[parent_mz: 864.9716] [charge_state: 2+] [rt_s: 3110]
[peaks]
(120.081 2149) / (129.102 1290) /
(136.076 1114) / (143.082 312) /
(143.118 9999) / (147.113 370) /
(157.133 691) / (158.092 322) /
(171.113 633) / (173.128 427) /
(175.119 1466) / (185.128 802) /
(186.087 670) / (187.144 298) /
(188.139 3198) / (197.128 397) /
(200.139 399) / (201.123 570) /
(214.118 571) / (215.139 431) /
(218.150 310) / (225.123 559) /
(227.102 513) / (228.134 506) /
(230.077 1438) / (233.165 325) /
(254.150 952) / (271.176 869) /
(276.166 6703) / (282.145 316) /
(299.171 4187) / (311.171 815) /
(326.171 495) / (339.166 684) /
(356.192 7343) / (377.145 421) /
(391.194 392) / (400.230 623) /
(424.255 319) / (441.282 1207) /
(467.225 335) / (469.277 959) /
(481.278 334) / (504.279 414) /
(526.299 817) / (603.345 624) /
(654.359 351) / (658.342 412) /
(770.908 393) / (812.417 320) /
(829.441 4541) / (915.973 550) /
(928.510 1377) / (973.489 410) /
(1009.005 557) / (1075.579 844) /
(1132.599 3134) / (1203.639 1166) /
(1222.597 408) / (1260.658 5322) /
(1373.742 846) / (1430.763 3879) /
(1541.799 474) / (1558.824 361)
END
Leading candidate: [+57.0215]-IQGIGAGFVPEVLDTR
Reliability: highly likely, 90%
Lower-ranked matches: -
PTMs: carbamidomethylation on the N-terminus; Formula: C77H125N21O24; Monoisotopic mass: 1727.9206 Da; Mass error: +4.6 ppm; Explained intensity: 77%; Cleavages seen: 14 of 15; Order not shown by the fragments: P10-E11
Annotation:
- y1, 175.12
- y2, 276.17
- y3, 391.19
- y4, 504.28
- y5, 603.35
- y7, 829.44
- y8, 928.51
- y9, 1075.58
- y10, 1132.60
- y11, 1203.64
- y12, 1260.66
- y13, 1373.74
- y14, 1430.76
- y15, 1558.82
- b1, 171.11
- b2, 299.17
- b3, 356.19
- b4, 469.28
- b5, 526.30
- b7, 654.36
- y1-17, 158.09
- y7-17, 812.42
- y15-17, 1541.80
- y15-18^2, 770.91
- b2-17, 282.15
- b3-17, 339.17
- a1, 143.12
- a2, 271.18
- a4, 441.28
- internal-QG, 186.09
- internal-VP, 197.13
- internal-PE, 227.10
- internal-GIG, 228.13
- internal-VPE, 326.17
- imm. F, 120.08

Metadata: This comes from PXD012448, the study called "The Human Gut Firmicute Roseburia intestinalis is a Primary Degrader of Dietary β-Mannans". Species of origin: Roseburia intestinalis L1-82. The study asks how the gut Firmicute Roseburia intestinalis degrades dietary β-mannans. Cultures grown on YCFA with glucose or acetylated galactoglucomannan (AcGGM) as sole carbon source were compared by label-free proteomics of gel-fractionated proteins. Digestion of the proteins employed trypsin. Recorded with HCD fragmentation (instrument: Q Exactive).